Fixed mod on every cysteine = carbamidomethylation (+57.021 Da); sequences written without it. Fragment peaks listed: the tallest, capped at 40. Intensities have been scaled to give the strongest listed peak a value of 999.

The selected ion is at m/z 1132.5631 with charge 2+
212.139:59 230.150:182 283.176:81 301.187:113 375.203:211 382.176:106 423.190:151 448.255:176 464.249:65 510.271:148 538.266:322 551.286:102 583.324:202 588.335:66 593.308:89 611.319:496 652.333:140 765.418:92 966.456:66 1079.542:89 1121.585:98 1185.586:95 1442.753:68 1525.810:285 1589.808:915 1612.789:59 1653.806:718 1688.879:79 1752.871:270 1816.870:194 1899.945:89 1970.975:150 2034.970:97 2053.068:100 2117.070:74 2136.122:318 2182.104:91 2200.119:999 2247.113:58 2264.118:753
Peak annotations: b2-H2O at 212.139; b2 at 230.150; b3-H2O at 283.176; b3 at 301.187; internal AFY at 382.176; y3 at 423.190; b4 at 448.255; internal KAFY at 510.271; y4 at 551.286; a5 at 583.324; y5-CH4SO at 588.335; b5 at 611.319; y5 at 652.333; y6 at 765.418; b8 at 966.456; b9 at 1079.542; y10-CH4SO at 1121.585; y10 at 1185.586; y14-CH4SO at 1589.808; b14 at 1612.789; y14 at 1653.806; y15-CH4SO at 1752.871; y15 at 1816.870; y16-CH4SO at 1899.945; b17-H2O at 1970.975; y17 at 2034.970; b18-CH4SO at 2053.068; b18 at 2117.070; prec at 2264.118
ID: TKAFYPEEISSM[+15.9949]VLTKM[+15.9949]KE
Confidence: 99%
Mods: oxidation on M12 and oxidation on M17
Molecular formula: C100H162N22O33S2
Calculated mass: 2263.1116 Da
Protein match: Heat shock 70 kDa protein 1A (HSPA1A, P0DMV8)
Measured neutral mass: 2263.112 Da

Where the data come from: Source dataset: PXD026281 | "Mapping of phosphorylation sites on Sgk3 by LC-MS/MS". Origin (species): Homo sapiens. Sample details: strain: HEK 293T cells (expression host); material: purified recombinant Sgk3 protein; extract: GluC digest. The peptides come from proteins digested with Glu-C. Instrument | Q Exactive. Where isotope peaks gave a fragment's charge, it was converted to its singly charged m/z.